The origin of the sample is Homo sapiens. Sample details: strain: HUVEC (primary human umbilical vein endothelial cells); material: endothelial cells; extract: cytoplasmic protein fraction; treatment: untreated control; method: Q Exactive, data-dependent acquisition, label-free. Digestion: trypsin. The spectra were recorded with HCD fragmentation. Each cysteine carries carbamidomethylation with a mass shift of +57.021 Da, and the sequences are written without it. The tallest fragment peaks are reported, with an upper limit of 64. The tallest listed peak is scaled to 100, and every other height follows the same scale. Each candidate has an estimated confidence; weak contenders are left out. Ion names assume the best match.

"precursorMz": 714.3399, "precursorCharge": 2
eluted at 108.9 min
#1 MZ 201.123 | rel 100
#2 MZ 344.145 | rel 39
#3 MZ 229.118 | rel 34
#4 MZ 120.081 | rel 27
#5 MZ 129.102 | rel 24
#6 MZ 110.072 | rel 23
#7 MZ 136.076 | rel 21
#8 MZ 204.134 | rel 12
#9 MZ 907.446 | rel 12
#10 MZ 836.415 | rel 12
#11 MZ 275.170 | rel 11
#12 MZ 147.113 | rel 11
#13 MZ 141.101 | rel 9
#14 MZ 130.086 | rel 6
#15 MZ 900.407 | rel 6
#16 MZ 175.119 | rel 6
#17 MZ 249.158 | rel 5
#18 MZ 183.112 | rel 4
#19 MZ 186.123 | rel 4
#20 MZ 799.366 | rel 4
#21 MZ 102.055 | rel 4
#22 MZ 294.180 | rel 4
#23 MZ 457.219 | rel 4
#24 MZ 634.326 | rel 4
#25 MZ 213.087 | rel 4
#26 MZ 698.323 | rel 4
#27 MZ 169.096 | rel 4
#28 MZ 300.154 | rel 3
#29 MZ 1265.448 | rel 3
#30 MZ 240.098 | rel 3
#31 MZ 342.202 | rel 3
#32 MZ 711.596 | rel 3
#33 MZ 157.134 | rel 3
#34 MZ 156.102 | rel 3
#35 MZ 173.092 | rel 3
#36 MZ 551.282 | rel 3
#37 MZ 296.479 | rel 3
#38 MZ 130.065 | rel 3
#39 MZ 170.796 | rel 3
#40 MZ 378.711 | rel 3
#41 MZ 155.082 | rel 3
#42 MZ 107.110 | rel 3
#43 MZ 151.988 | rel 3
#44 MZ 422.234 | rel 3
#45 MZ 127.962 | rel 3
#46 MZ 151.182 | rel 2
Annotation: 102.055 is immonium E | 120.081 is immonium F | 129.102 is y1-H2O | 130.086 is y1-NH3 | 147.113 is y1 | 155.082 is int AT-H2O | 173.092 is int AT | 186.123 is y2-H2O | 201.123 is a2 | 204.134 is y2 | 229.118 is b2 | 275.170 is y3 | 300.154 is int DLA | 342.202 is int IDL | 344.145 is b3 | 551.282 is y5 | 698.323 is y6 | 799.366 is y7 | 836.415 is y8-CH4SO | 900.407 is y8 | 907.446 is y9-CH4SO
Proposed peptide: DIDLATTM(+15.99)FEAGK 99%
Modifications: oxidation on M8
Organism: Homo sapiens
Precursor neutral mass: 1426.665 Da
Residues whose order the peaks leave open: D1-I2, L4-A5, F9-E10